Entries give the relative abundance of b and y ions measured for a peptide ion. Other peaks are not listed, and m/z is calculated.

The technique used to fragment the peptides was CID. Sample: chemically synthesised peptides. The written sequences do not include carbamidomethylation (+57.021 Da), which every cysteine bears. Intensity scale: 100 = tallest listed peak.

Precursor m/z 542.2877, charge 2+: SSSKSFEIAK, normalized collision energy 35
175.071 = 5.8 (b_2)
218.150 = 15.9 (y_2)
262.103 = 2.9 (b_3)
304.176 = 1.4 (y_5^2)
331.234 = 27.5 (y_3)
390.198 = 5.8 (b_4)
411.740 = 7.2 (y_7^2)
433.716 = 2.9 (b_8^2)
455.256 = 52.2 (y_8^2)
460.277 = 13.0 (y_4)
469.235 = 5.8 (b_9^2)
477.230 = 10.1 (b_5)
498.772 = 21.7 (y_9^2)
607.345 = 20.3 (y_5)
624.299 = 4.3 (b_6)
694.377 = 100.0 (y_6)
753.341 = 26.1 (b_7)
822.472 = 17.4 (y_7)
866.425 = 21.7 (b_8)
909.504 = 17.4 (y_8)
937.463 = 33.3 (b_9)

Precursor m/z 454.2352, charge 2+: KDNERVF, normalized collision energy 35
166.086 = 6.4 (y_1)
244.129 = 4.3 (b_2)
265.155 = 4.3 (y_2)
322.162 = 8.5 (b_5^2)
358.172 = 14.9 (b_3)
371.696 = 17.0 (b_6^2)
421.256 = 12.8 (y_3)
550.298 = 6.4 (y_4)
643.316 = 4.3 (b_5)
664.341 = 42.6 (y_5)
779.368 = 100.0 (y_6)

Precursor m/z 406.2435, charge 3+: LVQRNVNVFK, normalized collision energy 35
213.160 = 8.0 (b_2)
294.181 = 1.0 (y_2)
355.719 = 3.0 (b_6^2)
393.250 = 2.0 (y_3)
438.756 = 2.0 (y_7^2)
502.785 = 100.0 (y_8^2)
507.293 = 6.0 (y_4)
535.809 = 4.0 (b_9^2)
552.320 = 7.0 (y_9^2)
611.362 = 1.0 (b_5)

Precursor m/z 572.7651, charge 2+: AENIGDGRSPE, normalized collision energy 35
201.087 = 6.0 (b_2)
245.113 = 16.0 (y_2)
315.130 = 25.0 (b_3)
332.145 = 8.0 (y_3)
428.214 = 33.0 (b_4)
450.712 = 1.0 (b_9^2)
472.725 = 19.0 (y_9^2)
485.235 = 8.0 (b_5)
488.246 = 3.0 (y_4)
499.239 = 6.0 (b_10^2)
537.247 = 4.0 (y_10^2)
545.268 = 20.0 (y_5)
600.262 = 6.0 (b_6)
660.295 = 19.0 (y_6)
717.316 = 100.0 (y_7)
813.385 = 13.0 (b_8)
830.400 = 8.0 (y_8)
900.417 = 15.0 (b_9)
944.443 = 10.0 (y_9)

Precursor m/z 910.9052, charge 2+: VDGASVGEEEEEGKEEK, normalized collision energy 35
272.124 = 1.0 (b_3)
276.155 = 2.0 (y_2)
405.198 = 4.0 (y_3)
430.193 = 2.0 (b_5)
529.262 = 2.0 (b_6)
533.293 = 2.0 (y_4)
590.314 = 11.0 (y_5)
646.778 = 2.0 (y_11^2)
696.312 = 6.0 (y_12^2)
715.326 = 1.0 (b_8)
719.357 = 10.0 (y_6)
739.828 = 19.0 (y_13^2)
775.347 = 6.0 (y_14^2)
803.858 = 100.0 (y_15^2)
844.368 = 2.0 (b_9)
848.400 = 11.0 (y_7)
861.371 = 11.0 (y_16^2)
973.411 = 2.0 (b_10)
977.442 = 11.0 (y_8)
1102.453 = 2.0 (b_11)
1106.485 = 16.0 (y_9)
1231.496 = 3.0 (b_12)
1235.527 = 9.0 (y_10)
1292.549 = 55.0 (y_11)
1391.617 = 11.0 (y_12)
1416.613 = 4.0 (b_14)
1478.649 = 7.0 (y_13)
1545.655 = 7.0 (b_15)
1674.698 = 3.0 (b_16)

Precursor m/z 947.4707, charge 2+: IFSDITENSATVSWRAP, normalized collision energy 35
343.209 = 11.0 (y_3)
529.288 = 17.0 (y_4)
544.778 = 2.0 (y_10^2)
576.303 = 5.0 (b_5)
616.320 = 100.0 (y_5)
677.350 = 2.0 (b_6)
715.389 = 17.0 (y_6)
716.365 = 9.0 (y_13^2)
773.878 = 1.0 (y_14^2)
806.393 = 7.0 (b_7)
816.436 = 22.0 (y_7)
817.394 = 25.0 (y_15^2)
854.420 = 27.0 (b_15^2)
887.473 = 12.0 (y_8)
889.939 = 87.0 (b_16^2)
890.929 = 14.0 (y_16^2)
920.436 = 11.0 (b_8)
974.505 = 7.0 (y_9)
1007.468 = 4.0 (b_9)
1078.505 = 6.0 (b_10)
1088.548 = 7.0 (y_10)
1179.553 = 6.0 (b_11)
1217.591 = 6.0 (y_11)
1278.621 = 21.0 (b_12)
1318.639 = 11.0 (y_12)
1365.653 = 5.0 (b_13)
1551.733 = 7.0 (b_14)
1707.834 = 2.0 (b_15)